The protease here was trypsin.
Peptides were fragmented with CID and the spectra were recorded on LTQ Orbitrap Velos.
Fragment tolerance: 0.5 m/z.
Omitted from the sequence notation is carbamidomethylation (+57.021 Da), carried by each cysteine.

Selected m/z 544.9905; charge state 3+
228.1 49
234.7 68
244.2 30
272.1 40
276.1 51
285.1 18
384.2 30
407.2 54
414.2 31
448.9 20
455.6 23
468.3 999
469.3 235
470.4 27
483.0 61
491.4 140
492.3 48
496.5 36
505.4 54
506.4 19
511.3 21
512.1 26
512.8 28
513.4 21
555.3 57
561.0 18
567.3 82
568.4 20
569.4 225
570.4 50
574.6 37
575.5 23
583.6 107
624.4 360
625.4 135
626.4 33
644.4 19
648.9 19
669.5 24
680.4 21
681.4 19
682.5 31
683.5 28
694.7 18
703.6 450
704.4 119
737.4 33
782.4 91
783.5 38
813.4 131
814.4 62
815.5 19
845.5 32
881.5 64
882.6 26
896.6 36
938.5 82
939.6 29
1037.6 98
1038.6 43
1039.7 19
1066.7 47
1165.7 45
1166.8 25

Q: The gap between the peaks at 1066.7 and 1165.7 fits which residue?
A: Difference 99.0, in line with valine (V) (residue mass 99.1).

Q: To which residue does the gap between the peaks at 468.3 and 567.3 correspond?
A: They sit 99.0 apart, and that matches valine (V) (residue mass 99.1).

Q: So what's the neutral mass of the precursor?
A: Mass (neutral) 1631.950 Da, computed as (m/z − 1.00728) × 3.

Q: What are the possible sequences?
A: {"VKPGMLGVNIGVPVPR": "confident, 99%"}

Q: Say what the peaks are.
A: [(228.1, "b2"), (234.7, "y4^2"), (272.1, "y2"), (468.3, "y4"), (469.3, "y4 iso1"), (505.4, "b10^2"), (567.3, "y5"), (568.4, "y5 iso1"), (583.6, "b12^2"), (624.4, "y6"), (625.4, "y6 iso1"), (703.6, "y14^2"), (737.4, "y7"), (782.4, "b8"), (783.5, "b8 iso1"), (896.6, "b9"), (1066.7, "b11"), (1165.7, "b12"), (1166.8, "b12 iso1")]